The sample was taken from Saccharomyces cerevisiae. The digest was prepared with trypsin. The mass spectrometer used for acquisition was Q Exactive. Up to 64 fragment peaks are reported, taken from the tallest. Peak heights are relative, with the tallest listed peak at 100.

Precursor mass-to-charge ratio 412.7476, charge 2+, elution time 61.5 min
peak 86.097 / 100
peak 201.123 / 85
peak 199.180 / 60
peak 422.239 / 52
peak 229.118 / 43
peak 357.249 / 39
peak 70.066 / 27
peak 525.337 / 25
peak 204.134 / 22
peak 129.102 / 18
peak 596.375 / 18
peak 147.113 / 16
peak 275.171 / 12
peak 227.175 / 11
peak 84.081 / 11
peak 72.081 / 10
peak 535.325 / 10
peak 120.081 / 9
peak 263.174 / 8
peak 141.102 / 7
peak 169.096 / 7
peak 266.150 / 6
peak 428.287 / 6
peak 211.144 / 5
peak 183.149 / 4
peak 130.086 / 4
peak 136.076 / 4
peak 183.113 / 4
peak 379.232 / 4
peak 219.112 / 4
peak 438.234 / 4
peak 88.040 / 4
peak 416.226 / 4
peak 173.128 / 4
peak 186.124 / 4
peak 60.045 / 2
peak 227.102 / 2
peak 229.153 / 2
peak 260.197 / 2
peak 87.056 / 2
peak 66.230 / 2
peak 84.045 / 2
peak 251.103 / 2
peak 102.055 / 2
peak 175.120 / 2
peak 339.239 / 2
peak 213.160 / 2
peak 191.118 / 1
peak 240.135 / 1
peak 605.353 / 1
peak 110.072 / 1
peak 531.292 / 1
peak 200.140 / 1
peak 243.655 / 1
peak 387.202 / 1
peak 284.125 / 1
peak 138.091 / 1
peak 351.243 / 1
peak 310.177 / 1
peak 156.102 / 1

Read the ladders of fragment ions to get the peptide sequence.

Precursor record: m/z 412.7476 | charge 2+ | neutral mass 823.481 Da.

y series, reading in from the C-terminus, initial value water plus a proton (19.018):
y1 147.113: +128.095 = K
y2 260.197: +113.084 = L/I
y3 357.249: +97.052 = P
y4 428.287: +71.038 = A
y5 525.337: +97.050 = P
y6 596.375: +71.038 = A
MH+ exceeds the last y ion by 228.11, corresponding to a gap that could be D + L/I, or E + V, or M + P

These singly charged ions give only part of the sequence: [gap 228.11]APAPLK. Any L could be I.

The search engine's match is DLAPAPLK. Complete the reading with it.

228.11 Da is DL, whose residues add up to 228.111.
Peptide mass: 823.480 Da (calculated).

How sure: 99%
Explained peaks: y1 (147.113) | y2 (260.197) | y3 (357.249) | y4 (428.287) | y5 (525.337) | y5(2+) (263.174) | y6 (596.375) | b2 (229.118) | y1-H2O (129.102) | y1-NH3 (130.086) | y3-H2O (339.239) | a1 (88.040) | a2 (201.123) | internal-AP-CO (141.102) | internal-AP (169.096) | internal-PL-CO (183.149) | internal-PL (211.144) | internal-APA (240.135) | internal-PAP (266.150) | internal-PAPL (379.232) | imm. P (70.066) | imm. K-NH3 (84.081) | imm. L/I (86.097)